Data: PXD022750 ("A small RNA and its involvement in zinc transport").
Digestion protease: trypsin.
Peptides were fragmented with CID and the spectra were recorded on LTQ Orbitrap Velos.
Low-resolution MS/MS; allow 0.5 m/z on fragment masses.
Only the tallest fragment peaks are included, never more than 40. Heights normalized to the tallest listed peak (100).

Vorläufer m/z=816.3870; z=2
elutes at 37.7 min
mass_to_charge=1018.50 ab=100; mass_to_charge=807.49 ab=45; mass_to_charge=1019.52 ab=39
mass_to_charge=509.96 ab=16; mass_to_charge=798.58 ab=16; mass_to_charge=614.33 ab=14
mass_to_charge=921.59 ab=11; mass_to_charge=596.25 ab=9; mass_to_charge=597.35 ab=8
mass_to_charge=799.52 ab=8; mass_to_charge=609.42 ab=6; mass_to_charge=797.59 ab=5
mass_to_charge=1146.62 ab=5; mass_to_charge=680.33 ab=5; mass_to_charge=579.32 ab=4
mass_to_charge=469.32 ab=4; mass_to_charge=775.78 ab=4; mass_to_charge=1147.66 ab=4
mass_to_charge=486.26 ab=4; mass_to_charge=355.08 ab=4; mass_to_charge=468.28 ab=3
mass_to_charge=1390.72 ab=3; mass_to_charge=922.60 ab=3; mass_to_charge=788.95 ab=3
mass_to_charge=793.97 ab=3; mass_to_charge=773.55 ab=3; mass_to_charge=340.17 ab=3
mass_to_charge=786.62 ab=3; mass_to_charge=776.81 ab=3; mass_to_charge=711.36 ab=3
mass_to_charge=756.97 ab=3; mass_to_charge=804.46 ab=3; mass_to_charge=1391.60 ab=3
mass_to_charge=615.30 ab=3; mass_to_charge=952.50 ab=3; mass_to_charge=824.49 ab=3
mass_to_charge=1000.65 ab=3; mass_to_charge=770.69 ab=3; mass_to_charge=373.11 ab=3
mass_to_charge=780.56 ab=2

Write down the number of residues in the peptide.
The peptide has 15 residues.

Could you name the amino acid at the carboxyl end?
R, arginine.

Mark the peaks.
y5 at 609.42 | y6 at 680.33 | y8 at 824.49 | y9 at 921.59 | y10 at 1018.50 | y10^2 at 509.96 | y11 at 1146.62 | y13 at 1390.72 | b4 at 486.26 | b5 at 614.33 | b6 at 711.36 | b9 at 952.50 | y10-18 at 1000.65 | b3-17 at 340.17 | b4-18 at 468.28 | b4-17 at 469.32 | b5-18 at 596.25 | p-18^2 at 807.49 | b5 iso1 at 615.30 | y9 iso1 at 922.60 | y10 iso1 at 1019.52 | y11 iso1 at 1147.66 | y13 iso1 at 1391.60

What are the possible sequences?
QLDEQPPGSASFEAR [99%]

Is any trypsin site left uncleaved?
No site was missed.